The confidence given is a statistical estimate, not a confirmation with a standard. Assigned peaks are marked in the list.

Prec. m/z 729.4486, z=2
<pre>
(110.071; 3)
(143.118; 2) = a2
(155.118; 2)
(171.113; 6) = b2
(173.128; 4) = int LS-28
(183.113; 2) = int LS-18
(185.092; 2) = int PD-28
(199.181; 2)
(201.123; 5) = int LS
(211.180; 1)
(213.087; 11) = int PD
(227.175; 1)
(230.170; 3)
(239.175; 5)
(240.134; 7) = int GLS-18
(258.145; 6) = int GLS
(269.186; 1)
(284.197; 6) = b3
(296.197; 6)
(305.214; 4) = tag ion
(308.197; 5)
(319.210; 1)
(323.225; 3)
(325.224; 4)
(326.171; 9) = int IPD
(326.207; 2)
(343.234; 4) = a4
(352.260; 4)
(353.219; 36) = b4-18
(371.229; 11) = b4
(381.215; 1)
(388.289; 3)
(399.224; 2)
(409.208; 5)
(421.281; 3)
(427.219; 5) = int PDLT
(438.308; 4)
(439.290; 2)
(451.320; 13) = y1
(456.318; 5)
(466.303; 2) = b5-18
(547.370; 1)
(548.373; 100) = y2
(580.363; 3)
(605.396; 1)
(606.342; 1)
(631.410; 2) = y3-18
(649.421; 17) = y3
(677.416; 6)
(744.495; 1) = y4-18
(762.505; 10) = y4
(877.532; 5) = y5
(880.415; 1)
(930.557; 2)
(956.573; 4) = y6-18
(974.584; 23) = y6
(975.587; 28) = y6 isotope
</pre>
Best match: LGLSIPDLTPK(+304.21) - 0.99
Mods: a TMTpro tag on K11
Chemical formula: C61[13C]7H117N13[15N]2O19
Matched intensity: 79%
Cleavages seen: 9 of 10
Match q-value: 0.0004
Protein: RGD1563224 protein (Tmem65, A1L1L9)
Neutral mass: 1456.883 Da
Stretches of unproven order: L1-G2

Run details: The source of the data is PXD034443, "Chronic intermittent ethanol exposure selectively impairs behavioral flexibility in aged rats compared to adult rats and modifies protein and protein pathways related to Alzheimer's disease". The biological material was derived from Rattus norvegicus. Sample details: material: hippocampus; time: young adult (8 weeks old at start); tmt mix: ethanol gavage and water gavage rats; fraction: 7. The protease here was trypsin. MS/MS acquired on Q Exactive HF.